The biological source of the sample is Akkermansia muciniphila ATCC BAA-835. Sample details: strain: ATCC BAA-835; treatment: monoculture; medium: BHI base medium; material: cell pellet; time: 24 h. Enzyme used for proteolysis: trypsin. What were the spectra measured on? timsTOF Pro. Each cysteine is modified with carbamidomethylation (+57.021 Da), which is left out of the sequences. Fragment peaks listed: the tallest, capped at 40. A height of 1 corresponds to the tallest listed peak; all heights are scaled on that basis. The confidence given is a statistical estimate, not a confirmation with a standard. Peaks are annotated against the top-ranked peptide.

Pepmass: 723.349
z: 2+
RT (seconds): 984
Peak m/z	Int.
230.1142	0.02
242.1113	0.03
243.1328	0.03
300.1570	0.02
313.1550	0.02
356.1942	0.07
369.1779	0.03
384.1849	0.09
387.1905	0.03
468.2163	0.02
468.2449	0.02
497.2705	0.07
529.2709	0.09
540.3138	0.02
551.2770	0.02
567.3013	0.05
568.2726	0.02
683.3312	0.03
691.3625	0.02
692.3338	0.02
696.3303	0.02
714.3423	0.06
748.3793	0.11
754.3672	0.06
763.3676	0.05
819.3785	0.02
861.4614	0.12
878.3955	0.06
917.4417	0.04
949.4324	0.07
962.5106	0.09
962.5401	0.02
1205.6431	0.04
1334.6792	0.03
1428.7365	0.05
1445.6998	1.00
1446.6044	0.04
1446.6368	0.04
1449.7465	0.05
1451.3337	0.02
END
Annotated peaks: internal SAA (230.11) | b3 (242.11) | b5 (384.18) | b6 (497.27) | y5 (529.27) | b8 (683.33) | y6 (692.33) | precursor-18^2 (714.34) | b9 (754.37) | y7 (763.37) | y8 (878.40) | b10 (917.44) | y9 (949.43) | precursor (1445.70)
What it could be:
1. PGSAALADAYPDAAR: 99%
Backbone bonds with an ion: 7 of 14 | Protein: Uncharacterized protein (Amuc_1473, B2UL22) | Position in protein: 189-203